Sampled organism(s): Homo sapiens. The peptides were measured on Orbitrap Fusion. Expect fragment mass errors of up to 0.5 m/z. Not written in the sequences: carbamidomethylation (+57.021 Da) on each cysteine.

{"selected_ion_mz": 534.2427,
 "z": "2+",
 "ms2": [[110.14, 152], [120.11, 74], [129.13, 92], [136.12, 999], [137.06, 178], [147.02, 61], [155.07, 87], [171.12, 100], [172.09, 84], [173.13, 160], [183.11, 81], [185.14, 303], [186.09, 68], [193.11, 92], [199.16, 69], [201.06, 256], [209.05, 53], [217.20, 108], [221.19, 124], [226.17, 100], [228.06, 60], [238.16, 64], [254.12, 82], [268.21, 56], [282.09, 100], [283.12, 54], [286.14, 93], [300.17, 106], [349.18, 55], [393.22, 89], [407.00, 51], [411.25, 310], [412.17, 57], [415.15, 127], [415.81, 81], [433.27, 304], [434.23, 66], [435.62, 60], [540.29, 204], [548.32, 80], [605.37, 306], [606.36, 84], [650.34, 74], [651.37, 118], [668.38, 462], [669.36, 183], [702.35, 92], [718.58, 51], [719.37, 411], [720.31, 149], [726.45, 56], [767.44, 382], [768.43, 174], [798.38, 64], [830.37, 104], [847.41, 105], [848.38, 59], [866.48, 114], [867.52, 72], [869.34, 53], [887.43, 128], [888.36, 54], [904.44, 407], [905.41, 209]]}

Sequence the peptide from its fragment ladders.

The precursor appears at m/z 534.2427 with charge 2+; its neutral mass is 1066.471 Da.

Reading the y ions from the C-terminus, with water plus a proton (19.018) as the start:
y 185.14: +166.12 = an open gap
y 286.14: +101.00 = T
y 433.27: +147.13 = F
y 548.32: +115.05 = D
y 605.37: +57.05 = G
y 719.37: +114.00 = N
y 847.41: +128.04 = K/Q
y 904.44: +57.03 = G
From the end of the y ladder to the whole peptide (MH+): 163.04 = Y

Reading from the N-terminal end, the b series starts at a proton (1.007):
b2 221.19: +220.18 = a gap that fits G + Y (order open)
b3 349.18: +127.99 = K/Q

That gives YG(K/Q)NGDFT<gap 166.12>; these steps do not settle the rest.

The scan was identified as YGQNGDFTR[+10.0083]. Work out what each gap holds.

R[+10.0083] accounts for the 166.12 gap (calc. 166.109).
Peptide mass: 1066.471 Da (calculated).

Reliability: 0.99
Matched peaks:
m/z 120.11: immonium F
m/z 185.14: y1
m/z 193.11: a2
m/z 221.19: b2
m/z 268.21: y2-H2O
m/z 286.14: y2
m/z 349.18: b3
m/z 433.27: y3
m/z 434.23: y3 iso1
m/z 548.32: y4
m/z 605.37: y5
m/z 606.36: y5 iso1
m/z 702.35: y6-NH3
m/z 719.37: y6
m/z 720.31: y6 iso1
m/z 830.37: y7-NH3
m/z 847.41: y7
m/z 848.38: y7 iso1
m/z 887.43: y8-NH3
m/z 888.36: y8-NH3 iso1
m/z 904.44: y8
m/z 905.41: y8 iso1